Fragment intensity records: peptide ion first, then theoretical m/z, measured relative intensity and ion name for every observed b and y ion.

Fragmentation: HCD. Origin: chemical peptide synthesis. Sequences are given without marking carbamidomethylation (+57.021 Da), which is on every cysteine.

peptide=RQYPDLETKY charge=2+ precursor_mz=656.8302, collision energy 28
182.081	4	y_1
285.167	3	b_2
310.176	26	y_2
387.201	2	b_6 2+
411.224	21	y_3
448.230	15	b_3
451.722	3	b_7 2+
502.246	4	b_8 2+
540.266	3	y_4
545.283	1	b_4
566.293	5	b_9 2+
653.350	9	y_5
660.310	59	b_5
773.394	28	b_6
865.430	4	y_7
902.437	100	b_7
1003.484	68	b_8
1028.494	1	y_8
1131.579	4	b_9

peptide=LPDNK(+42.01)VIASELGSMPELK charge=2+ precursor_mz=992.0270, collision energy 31
147.113	9	y_1
211.144	3	b_2
260.197	21	y_2
326.171	6	b_3
440.214	13	b_4
486.292	100	y_4
610.320	33	b_5
611.838	3	b_11 2+
617.333	14	y_5
704.365	10	y_6
709.388	39	b_6
761.386	25	y_7
822.472	11	b_7
874.470	17	y_8
893.509	3	b_8
935.485	10	y_17 2+
1003.513	10	y_9
1090.545	30	y_10
1109.584	6	b_10
1161.582	55	y_11
1274.666	59	y_12
1373.734	27	y_13
1657.883	2	y_15
1772.910	6	y_16

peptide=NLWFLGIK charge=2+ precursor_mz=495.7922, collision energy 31
147.113	12	y_1
228.134	18	b_2
260.197	5	y_2
317.218	22	y_3
382.229	1	y_6 2+
414.214	7	b_3
430.302	22	y_4
438.771	1	y_7 2+
577.371	48	y_5
763.450	100	y_6
876.534	4	y_7

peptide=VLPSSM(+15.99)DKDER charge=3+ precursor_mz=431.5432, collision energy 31
175.119	21	y_1
213.160	20	b_2
304.162	100	y_2
405.177	4	y_6 2+
419.188	10	y_3
448.693	16	y_7 2+
492.209	40	y_8 2+
540.735	45	y_9 2+
547.283	15	y_4
662.310	13	y_5
746.339	2	b_7
809.346	4	y_6
896.378	10	y_7
983.410	12	y_8

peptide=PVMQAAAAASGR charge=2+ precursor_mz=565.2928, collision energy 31
175.119	3	y_1
197.128	80	b_2
232.140	2	y_2
319.172	5	y_3
328.169	21	b_3
390.210	10	y_4
401.712	3	y_9 2+
456.228	18	b_4
461.247	20	y_5
467.232	10	y_10 2+
527.265	16	b_5
532.284	33	y_6
598.302	7	b_6
603.321	60	y_7
674.358	74	y_8
740.376	2	b_8
802.417	57	y_9
898.445	2	b_10
933.457	100	y_10
1032.526	14	y_11

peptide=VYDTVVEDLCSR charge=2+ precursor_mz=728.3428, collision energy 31
175.119	5	y_1
262.151	4	y_2
263.139	20	b_2
378.166	16	b_3
422.182	8	y_3
479.214	16	b_4
535.266	28	y_4
578.282	5	b_5
650.293	22	y_5
779.335	44	y_6
878.404	100	y_7
977.472	24	y_8
1078.520	21	y_9
1193.547	39	y_10
1194.535	10	b_10
1356.610	4	y_11